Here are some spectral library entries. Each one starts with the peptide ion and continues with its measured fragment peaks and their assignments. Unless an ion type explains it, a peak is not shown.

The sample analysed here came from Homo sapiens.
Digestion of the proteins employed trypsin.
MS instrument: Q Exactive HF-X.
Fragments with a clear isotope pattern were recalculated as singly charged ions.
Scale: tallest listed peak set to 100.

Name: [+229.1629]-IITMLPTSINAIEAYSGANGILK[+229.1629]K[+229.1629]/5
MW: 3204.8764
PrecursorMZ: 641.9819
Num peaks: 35
102.05 9 imm(E)
104.05 18 imm(M)
136.08 81 imm(Y)
171.11 8 GI internal
186.09 9 NA internal
199.11 7 PT internal
230.17 39 whole tag
299.17 8 INA internal
343.25 23 b1
376.28 45 y1
456.34 27 b2
539.38 15 b3-H2O
557.39 70 b3
584.30 18 PTSINA internal
660.43 8 a4
670.42 17 b4-H2O
688.43 98 b4
801.51 89 b5
846.62 51 y3
959.70 12 y4
1016.72 44 y5
1068.63 15 b8-H2O
1130.77 57 y6
1201.81 18 y7
1241.80 7 y8-NH3
1258.83 76 y8
1328.84 13 y9-NH3
1345.86 100 y9
1366.80 19 b11-H2O
1384.81 15 b11
1508.92 46 y10
1579.96 29 y11
1691.98 14 y12-NH3
1709.00 37 y12
1822.09 10 y13
Confidence in the match: 99%

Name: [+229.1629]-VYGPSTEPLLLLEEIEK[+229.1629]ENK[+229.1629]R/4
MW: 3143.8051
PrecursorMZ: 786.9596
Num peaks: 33
102.05 14 imm(E)
136.08 14 imm(Y)
175.12 17 y1
183.15 20 PL-CO internal
211.14 19 PL internal
230.17 56 whole tag
301.24 6 a1
324.23 13 PLL internal
329.24 14 b1
492.30 12 b2
549.32 36 b3
687.93 5 y7++
715.40 8 b5-H2O
733.41 17 b5
816.45 19 b6-H2O
834.46 18 b6
935.51 10 a7
945.49 17 b7-H2O
963.50 77 b7
1060.55 10 b8
1132.72 9 y5
1173.64 19 b9
1503.89 15 y8
1615.91 7 y9-NH3
1632.93 50 y9
1728.99 8 y10-NH3
1746.02 85 y10
1842.08 5 y11-NH3
1859.10 86 y11
1955.17 5 y12-NH3
1972.19 63 y12
2085.27 17 y13
2182.32 100 y14
Confidence in the match: 99%

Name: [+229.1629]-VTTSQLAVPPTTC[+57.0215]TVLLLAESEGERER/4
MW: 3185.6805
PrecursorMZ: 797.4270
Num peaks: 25
101.07 7 imm(Q)
133.04 3 imm(C(cam))
169.13 6 VP-CO internal
175.12 11 y1
197.13 4 VP internal
199.18 5 LL-CO internal
216.10 4 SQ internal
227.18 3 LL internal
230.17 27 whole tag
301.24 4 a1
329.24 7 b1
531.33 7 b3
600.36 5 b4-H2O
618.37 5 b4
646.32 3 y5
728.41 13 b5-H2O
746.43 51 b5
859.51 24 b6
930.55 25 b7
1761.88 3 y15
1862.93 8 y16
1963.98 13 y17
2061.03 35 y18
2140.06 16 y19-H2O
2158.08 100 y19
Confidence in the match: 99%